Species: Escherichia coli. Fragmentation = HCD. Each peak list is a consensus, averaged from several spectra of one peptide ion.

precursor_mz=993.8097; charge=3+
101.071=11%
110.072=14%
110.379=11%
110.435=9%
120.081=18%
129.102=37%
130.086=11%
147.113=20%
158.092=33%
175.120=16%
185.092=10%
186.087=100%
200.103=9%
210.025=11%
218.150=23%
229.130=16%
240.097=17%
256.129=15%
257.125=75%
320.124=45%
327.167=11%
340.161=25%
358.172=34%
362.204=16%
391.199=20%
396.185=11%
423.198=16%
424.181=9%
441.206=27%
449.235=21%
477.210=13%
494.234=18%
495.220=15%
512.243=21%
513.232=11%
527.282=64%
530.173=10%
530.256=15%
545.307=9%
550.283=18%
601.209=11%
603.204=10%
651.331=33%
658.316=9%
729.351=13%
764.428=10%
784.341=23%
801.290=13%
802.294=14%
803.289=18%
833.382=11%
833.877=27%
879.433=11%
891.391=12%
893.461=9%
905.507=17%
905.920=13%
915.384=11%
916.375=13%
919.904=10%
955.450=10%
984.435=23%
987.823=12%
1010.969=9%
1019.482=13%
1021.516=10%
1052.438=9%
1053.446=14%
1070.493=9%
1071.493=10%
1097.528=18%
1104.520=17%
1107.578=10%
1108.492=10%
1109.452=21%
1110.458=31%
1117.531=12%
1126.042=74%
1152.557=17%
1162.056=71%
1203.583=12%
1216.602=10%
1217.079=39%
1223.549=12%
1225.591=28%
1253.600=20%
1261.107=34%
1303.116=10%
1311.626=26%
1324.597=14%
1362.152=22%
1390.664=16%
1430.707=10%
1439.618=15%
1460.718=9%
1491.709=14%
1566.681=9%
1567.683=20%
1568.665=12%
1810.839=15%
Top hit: NAATTAQTGGVQVSTMTHTMQEIATSSQK (good, 90%)
Formula: C120H203N37O47S2
Calculated mass: 2978.4073 Da
Bond coverage: 10 of 28
Marked peaks:
m/z 101.07: Q immonium
m/z 110.07: H immonium
m/z 129.10: y1-18
m/z 130.09: y1-17
m/z 147.11: y1
m/z 158.09: a2
m/z 186.09: b2
m/z 229.13: a3
m/z 240.10: b3-17
m/z 257.13: b3
m/z 320.12: internal-STM
m/z 340.16: b4-18
m/z 358.17: b4
m/z 362.20: y3
m/z 441.21: b5-18
m/z 449.24: y4
m/z 512.24: b6-18
m/z 513.23: b6-17
m/z 530.26: b6
m/z 550.28: y5
m/z 658.32: b7
m/z 955.45: b11-17
m/z 1152.56: y22-18^2+
m/z 1217.08: y23-17^2+
m/z 1225.59: y23^2+
m/z 1261.11: y24^2+
m/z 1303.12: y25-17^2+
m/z 1311.63: y25^2+
m/z 1362.15: y26^2+